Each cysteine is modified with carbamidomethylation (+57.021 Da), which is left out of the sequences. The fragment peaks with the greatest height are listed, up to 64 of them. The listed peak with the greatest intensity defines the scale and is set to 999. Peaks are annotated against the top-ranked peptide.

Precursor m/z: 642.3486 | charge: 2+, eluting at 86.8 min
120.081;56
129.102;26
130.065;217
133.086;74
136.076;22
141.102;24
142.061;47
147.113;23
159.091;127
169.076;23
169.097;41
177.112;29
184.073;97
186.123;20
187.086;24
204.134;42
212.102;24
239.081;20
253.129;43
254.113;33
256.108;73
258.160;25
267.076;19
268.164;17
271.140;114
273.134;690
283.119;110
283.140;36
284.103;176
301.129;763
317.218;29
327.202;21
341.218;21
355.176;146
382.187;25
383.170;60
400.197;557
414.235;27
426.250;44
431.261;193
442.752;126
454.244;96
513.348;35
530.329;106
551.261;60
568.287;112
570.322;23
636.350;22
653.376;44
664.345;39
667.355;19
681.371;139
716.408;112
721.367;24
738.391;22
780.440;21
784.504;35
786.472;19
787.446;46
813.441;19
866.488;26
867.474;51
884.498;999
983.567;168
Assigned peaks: 147.113 -> y1, 204.134 -> y2, 317.218 -> y3, 431.261 -> y4, 530.329 -> y5, 716.408 -> y6, 787.446 -> y7, 884.498 -> y8, 442.752 -> y8(2+), 983.567 -> y9, 301.129 -> b2, 400.197 -> b3, 568.287 -> b5, 129.102 -> y1-H2O, 186.123 -> y2-H2O, 414.235 -> y4-NH3, 867.474 -> y8-NH3, 283.119 -> b2-H2O, 284.103 -> b2-NH3, 382.187 -> b3-H2O, 383.170 -> b3-NH3, 551.261 -> b5-NH3, 273.134 -> a2, 141.102 -> internal-PA-CO, 169.097 -> internal-PA, 268.164 -> internal-VPA, 327.202 -> internal-VNL, 355.176 -> internal-PAW, 454.244 -> internal-WVPA, 681.371 -> internal-PAWVNL, 159.091 -> imm(W)
Candidate: NWVPAWVNLGK
Assignment confidence: secure
Chemical formula: C62H90N16O14; Bonds covered: 9 of 10; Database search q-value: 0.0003; Protein: Gmc oxidoreductase (A0A0F7SVI0); Protein positions: 586-596; Protein's organism: Phaffia rhodozyma

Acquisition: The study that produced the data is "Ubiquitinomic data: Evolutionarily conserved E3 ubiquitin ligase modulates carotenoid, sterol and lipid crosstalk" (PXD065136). Sampled organism(s): Phaffia rhodozyma. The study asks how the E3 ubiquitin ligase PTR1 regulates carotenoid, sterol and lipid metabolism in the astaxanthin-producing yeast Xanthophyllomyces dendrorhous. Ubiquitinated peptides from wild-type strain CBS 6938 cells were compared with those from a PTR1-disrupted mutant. Recorded for this sample: strain: CBS 6938; material: cells; time: 12 h culture; extract: K-ε-GG ubiquitin remnant peptide enrichment. Protein digestion was performed with trypsin. Which instrument and fragmentation? Q Exactive HF-X and HCD.